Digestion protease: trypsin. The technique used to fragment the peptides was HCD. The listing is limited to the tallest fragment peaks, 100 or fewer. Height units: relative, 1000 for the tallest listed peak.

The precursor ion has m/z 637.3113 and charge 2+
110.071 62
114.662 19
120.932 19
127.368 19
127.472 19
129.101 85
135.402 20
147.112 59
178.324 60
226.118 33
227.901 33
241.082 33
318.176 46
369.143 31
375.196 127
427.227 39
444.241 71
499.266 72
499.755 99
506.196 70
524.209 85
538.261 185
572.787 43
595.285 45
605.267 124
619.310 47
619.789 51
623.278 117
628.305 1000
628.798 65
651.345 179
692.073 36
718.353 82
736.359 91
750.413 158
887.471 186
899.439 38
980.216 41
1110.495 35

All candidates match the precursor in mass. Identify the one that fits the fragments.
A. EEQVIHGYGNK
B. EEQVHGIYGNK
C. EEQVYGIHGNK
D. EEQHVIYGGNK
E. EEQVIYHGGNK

The answer is D.

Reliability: 99%
Labelled peaks: 147.11 -> y1, 318.18 -> y3, 375.20 -> y4, 538.26 -> y5, 651.35 -> y6, 750.41 -> y7, 887.47 -> y8, 444.24 -> y8++, 572.79 -> y10++, 524.21 -> b4, 623.28 -> b5, 736.36 -> b6, 129.10 -> y1-H2O, 499.76 -> y9-NH3++, 241.08 -> b2-H2O, 369.14 -> b3-H2O, 506.20 -> b4-H2O, 605.27 -> b5-H2O, 718.35 -> b6-H2O, 595.29 -> a5, 628.31 -> p-H2O++, 628.80 -> p-NH3++, 110.07 -> imm H